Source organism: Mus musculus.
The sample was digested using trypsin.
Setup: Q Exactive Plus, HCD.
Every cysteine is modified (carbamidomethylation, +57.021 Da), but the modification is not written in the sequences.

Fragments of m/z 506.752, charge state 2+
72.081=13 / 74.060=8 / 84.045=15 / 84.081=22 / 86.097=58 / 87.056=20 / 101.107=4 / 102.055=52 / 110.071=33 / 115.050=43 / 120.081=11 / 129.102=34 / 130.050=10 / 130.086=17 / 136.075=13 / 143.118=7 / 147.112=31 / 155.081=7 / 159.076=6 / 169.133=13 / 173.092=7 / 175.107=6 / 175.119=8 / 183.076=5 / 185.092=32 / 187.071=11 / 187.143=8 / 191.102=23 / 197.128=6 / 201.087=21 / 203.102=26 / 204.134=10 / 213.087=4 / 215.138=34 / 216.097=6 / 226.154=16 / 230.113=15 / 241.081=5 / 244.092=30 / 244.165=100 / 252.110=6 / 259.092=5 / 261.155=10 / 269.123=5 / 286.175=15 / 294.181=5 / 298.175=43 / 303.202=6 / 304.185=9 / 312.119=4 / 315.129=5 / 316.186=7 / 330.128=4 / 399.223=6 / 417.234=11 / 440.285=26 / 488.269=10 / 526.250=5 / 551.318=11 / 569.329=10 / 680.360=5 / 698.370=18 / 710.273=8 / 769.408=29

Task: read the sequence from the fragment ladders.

The precursor ion (m/z 506.752, charge 2+) has a neutral mass of 1011.489 Da.

y ions, from the C-terminus, starting at water plus a proton (19.018):
y1 147.112: +128.094 = K
y2 244.165: +97.053 = P
y4 440.285: +196.120 = maybe P + V; order not shown
y5 569.329: +129.044 = E
y6 698.370: +129.041 = E
y7 769.408: +71.038 = A
Whole peptide (MH+) minus the last y ion: 243.09 = maybe D + Q, or E + N, or G + W; order not shown

b series read N-terminus first; origin at a proton (1.007):
b 115.050: +114.043 = a gap consistent with N, or G + G
b 244.092: +129.042 = E
b 315.129: +71.037 = A

So far the sequence reads (114.043 Da)EAEE(196.120 Da)PK, with masses in place of the unread parts.

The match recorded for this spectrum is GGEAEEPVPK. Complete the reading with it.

- GG: calculated 114.043, observed 114.043
- PV: calculated 196.121, observed 196.120
Whole peptide: calculated 1011.487 Da, measured 1011.489.

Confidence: 99%
Explained peaks: 72.081: immonium V, 84.045: immonium E-H2O, 84.081: immonium K-NH3, 87.056: a2, 101.107: immonium K, 102.055: immonium E, 115.050: b2, 129.102: y1-H2O, 130.086: y1-NH3, 147.112: y1, 216.097: a3, 226.154: y2-H2O, 244.092: b3, 244.165: y2, 294.181: int. PVP, 312.119: int. EAE-H2O, 315.129: b4, 330.128: int. EAE, 440.285: y4, 551.318: y5-H2O, 569.329: y5, 680.360: y6-H2O, 698.370: y6, 769.408: y7